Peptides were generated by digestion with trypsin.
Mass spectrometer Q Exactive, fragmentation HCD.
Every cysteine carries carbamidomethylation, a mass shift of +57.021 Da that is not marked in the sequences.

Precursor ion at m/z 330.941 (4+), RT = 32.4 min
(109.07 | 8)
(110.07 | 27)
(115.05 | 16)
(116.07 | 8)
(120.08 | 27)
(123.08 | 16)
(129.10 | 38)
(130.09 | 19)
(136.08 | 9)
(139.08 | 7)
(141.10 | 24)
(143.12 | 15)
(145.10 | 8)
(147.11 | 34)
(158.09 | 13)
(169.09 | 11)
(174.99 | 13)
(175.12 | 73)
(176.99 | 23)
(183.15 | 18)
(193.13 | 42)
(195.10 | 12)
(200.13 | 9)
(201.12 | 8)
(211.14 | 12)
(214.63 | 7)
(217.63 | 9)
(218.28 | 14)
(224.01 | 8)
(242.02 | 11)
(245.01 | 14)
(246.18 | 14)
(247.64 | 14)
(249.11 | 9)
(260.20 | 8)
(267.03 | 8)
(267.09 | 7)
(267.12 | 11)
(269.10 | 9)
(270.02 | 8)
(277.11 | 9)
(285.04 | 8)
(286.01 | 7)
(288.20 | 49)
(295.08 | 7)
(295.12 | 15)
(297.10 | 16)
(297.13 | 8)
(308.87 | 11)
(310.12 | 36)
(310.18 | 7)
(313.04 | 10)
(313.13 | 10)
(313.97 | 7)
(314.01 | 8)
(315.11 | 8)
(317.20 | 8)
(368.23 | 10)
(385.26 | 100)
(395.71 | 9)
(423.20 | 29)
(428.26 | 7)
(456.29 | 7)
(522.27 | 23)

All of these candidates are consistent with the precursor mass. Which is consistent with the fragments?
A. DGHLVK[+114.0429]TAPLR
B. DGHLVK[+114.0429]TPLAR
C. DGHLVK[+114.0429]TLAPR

(A)
Count the b and y ions that match: 8 for A, 5 for B and 5 for C.

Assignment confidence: confident, 99%
Explained peaks:
- y1, 175.12
- y2, 288.20
- y3, 385.26
- y3(2+), 193.13
- y4, 456.29
- b3, 310.12
- b4, 423.20
- b5, 522.27
- y1-17, 158.09
- y3-17, 368.23
- H immonium, 110.07